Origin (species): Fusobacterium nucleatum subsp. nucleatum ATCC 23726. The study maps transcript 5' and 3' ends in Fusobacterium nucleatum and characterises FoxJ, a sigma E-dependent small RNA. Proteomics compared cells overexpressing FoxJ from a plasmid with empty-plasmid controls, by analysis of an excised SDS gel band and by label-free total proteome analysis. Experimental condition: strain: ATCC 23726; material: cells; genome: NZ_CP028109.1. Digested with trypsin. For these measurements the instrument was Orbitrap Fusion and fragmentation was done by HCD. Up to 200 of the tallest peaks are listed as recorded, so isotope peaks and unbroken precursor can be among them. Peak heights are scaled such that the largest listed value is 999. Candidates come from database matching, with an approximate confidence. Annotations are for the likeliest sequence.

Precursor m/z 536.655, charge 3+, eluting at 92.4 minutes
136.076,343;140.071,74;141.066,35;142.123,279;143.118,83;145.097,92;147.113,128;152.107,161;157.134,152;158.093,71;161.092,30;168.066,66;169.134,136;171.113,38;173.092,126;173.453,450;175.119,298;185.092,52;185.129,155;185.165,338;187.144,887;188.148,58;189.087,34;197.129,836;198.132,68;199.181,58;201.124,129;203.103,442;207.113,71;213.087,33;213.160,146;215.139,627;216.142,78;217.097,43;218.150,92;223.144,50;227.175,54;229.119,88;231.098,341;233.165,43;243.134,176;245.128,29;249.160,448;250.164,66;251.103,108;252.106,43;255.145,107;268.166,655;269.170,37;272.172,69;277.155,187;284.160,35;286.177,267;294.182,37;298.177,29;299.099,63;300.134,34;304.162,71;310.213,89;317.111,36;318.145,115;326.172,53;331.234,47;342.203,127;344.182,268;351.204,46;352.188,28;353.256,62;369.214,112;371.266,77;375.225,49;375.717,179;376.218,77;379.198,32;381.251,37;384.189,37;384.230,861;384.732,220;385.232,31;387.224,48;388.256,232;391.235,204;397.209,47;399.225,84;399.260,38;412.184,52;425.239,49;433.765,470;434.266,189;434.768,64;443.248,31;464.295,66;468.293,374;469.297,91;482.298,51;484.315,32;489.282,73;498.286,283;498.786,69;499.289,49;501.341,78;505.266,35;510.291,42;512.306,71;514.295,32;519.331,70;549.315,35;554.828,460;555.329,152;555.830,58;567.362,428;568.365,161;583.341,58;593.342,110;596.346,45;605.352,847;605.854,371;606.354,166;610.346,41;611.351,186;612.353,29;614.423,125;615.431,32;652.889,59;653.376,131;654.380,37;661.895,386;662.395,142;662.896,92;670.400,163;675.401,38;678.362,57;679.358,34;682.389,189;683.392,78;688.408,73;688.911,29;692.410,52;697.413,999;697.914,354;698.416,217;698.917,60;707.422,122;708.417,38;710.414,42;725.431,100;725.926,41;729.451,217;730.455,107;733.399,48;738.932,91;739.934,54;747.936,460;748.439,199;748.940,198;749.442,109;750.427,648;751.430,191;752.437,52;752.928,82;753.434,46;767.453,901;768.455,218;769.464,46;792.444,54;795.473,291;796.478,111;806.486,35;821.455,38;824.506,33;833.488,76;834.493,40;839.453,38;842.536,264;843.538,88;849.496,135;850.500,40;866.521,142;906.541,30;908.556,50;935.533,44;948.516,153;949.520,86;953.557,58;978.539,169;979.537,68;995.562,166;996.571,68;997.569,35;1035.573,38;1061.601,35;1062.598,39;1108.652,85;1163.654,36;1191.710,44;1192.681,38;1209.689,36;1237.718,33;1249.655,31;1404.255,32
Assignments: 175.12 (y1) | 304.16 (y2) | 670.40 (y5) | 767.45 (y6) | 384.23 (y6 2+) | 866.52 (y7) | 433.77 (y7 2+) | 995.56 (y8) | 498.29 (y8 2+) | 1108.65 (y9) | 554.83 (y9 2+) | 1209.69 (y10) | 605.35 (y10 2+) | 661.90 (y11 2+) | 697.41 (y12 2+) | 747.94 (y13 2+) | 215.14 (b2) | 286.18 (b3) | 399.26 (b4) | 158.09 (y1-NH3) | 653.38 (y5-NH3) | 750.43 (y6-NH3) | 375.23 (y6-H2O 2+) | 375.72 (y6-NH3 2+) | 849.50 (y7-NH3) | 978.54 (y8-NH3) | 489.28 (y8-H2O 2+) | 596.35 (y10-H2O 2+) | 688.41 (y12-H2O 2+) | 738.93 (y13-H2O 2+) | 197.13 (b2-H2O) | 268.17 (b3-H2O) | 381.25 (b4-H2O) | 482.30 (b5-H2O) | 187.14 (a2) | 371.27 (a4) | 145.10 (int TA-CO) | 157.13 (int AL-CO) | 173.09 (int TA) | 185.13 (int AL) | 201.12 (int EV-CO) | 229.12 (int EV) | 243.13 (int IE) | 294.18 (int VPP) | 326.17 (int EVP) | 342.20 (int IEV) | 344.18 (int TIE) | 387.22 (int TALT) | 443.25 (int TIEV) | 464.30 (int PPLR) | 593.34 (int PPLRE) | 188.15 (a2 iso1) | 198.13 (b2-H2O iso1) | 216.14 (b2 iso1) | 269.17 (b3-H2O iso1) | 376.22 (y6-NH3 2+ iso1) | 384.73 (y6 2+ iso1) | 385.23 (y6 2+ iso2) | 434.27 (y7 2+ iso1) | 434.77 (y7 2+ iso2) | 498.79 (y8 2+ iso1) | 499.29 (y8 2+ iso2) | 555.33 (y9 2+ iso1) | 555.83 (y9 2+ iso2) | 605.85 (y10 2+ iso1) | 606.35 (y10 2+ iso2) | 654.38 (y5-NH3 iso1) | 662.40 (y11 2+ iso1) | 662.90 (y11 2+ iso2) | 688.91 (y12-H2O 2+ iso1) | 697.91 (y12 2+ iso1) | 698.42 (y12 2+ iso2) | 698.92 (y12 2+ iso3) | 748.44 (y13 2+ iso1) | 748.94 (y13 2+ iso2) | 749.44 (y13 2+ iso3) | 751.43 (y6-NH3 iso1) | 752.44 (y6-NH3 iso2) | 753.43 (y6-NH3 iso3) | 768.46 (y6 iso1) | 769.46 (y6 iso2) | 850.50 (y7-NH3 iso1) | 979.54 (y8-NH3 iso1) | 996.57 (y8 iso1) | 997.57 (y8 iso2)
Top hit: LTALTIEVPPLRER
Confidence: 99%
Also possible: none
Elemental formula: C72H126N20O21; Calculated monoisotopic mass: 1606.9406 Da; Matched intensity: 61%; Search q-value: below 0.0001; Protein match: Sigma-54 interaction domain protein (atoC, D5RBS7); Observed mass: 1606.943 Da; Order taken from the database: P10-R12